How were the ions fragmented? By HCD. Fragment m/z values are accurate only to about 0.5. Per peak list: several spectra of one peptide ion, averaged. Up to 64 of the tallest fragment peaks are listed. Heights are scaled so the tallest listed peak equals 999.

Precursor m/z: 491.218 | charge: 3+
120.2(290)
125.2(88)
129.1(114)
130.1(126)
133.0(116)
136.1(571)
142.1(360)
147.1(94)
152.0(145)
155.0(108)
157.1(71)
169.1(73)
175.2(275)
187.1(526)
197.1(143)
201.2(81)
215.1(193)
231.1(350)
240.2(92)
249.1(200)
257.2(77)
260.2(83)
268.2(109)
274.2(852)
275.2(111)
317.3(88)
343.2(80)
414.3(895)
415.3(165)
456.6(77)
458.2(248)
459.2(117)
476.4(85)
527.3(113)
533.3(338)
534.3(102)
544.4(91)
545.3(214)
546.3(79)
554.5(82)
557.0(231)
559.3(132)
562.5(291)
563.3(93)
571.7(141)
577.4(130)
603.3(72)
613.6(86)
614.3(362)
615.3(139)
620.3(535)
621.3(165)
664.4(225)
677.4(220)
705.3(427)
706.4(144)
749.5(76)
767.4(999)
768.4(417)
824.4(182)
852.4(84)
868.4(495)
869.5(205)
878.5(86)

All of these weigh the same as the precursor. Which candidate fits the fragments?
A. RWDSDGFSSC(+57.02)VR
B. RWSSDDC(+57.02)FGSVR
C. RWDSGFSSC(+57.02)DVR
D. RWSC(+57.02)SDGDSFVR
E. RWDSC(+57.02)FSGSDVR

(E)
The b and y ions that match come to 6 for A, 4 for B, 7 for C, 4 for D and 11 for E.

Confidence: secure
Assignments: 120.2 Imm-F, 129.1 a1, 157.1 y1-H2O, 175.2 y1, 257.2 y2-NH3, 274.2 y2, 343.2 b2, 458.2 b3, 476.4 y4, 527.3 b4-H2O, 533.3 y5, 534.3 y5 isotope, 545.3 b4, 546.3 b4 isotope, 603.3 y6-NH3, 620.3 y6, 621.3 y6 isotope, 705.3 b5, 706.4 b5 isotope, 749.5 y7-H2O, 767.4 y7, 768.4 y7 isotope, 852.4 b6